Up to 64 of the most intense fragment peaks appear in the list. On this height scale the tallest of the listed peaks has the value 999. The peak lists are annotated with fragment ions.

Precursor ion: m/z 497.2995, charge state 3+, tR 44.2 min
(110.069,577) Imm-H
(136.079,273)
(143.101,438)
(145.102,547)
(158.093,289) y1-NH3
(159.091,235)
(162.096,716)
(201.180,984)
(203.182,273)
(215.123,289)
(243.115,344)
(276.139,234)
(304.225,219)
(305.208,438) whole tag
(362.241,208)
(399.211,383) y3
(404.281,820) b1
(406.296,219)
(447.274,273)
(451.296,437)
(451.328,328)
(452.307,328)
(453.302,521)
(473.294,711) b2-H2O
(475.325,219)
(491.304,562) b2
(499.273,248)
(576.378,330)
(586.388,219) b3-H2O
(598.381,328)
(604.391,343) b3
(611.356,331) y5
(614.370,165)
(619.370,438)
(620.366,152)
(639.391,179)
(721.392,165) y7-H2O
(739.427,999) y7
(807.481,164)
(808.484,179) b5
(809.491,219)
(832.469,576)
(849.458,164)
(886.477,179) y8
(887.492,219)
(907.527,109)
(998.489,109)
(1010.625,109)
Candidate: (itraq8)-VSLFGALVHSR
Certainty: 0.99
Theoretical neutral mass: 1488.8720 Da
Error: +3.2 ppm
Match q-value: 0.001

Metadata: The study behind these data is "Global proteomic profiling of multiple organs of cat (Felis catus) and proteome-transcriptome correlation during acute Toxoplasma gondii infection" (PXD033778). Source organism: Felis catus. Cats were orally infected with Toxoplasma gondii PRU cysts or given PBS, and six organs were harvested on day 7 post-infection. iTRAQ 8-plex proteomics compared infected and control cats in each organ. Conditions of this sample: time: 7 days post-infection. Protease for the digest: trypsin. The instrument was TripleTOF 5600.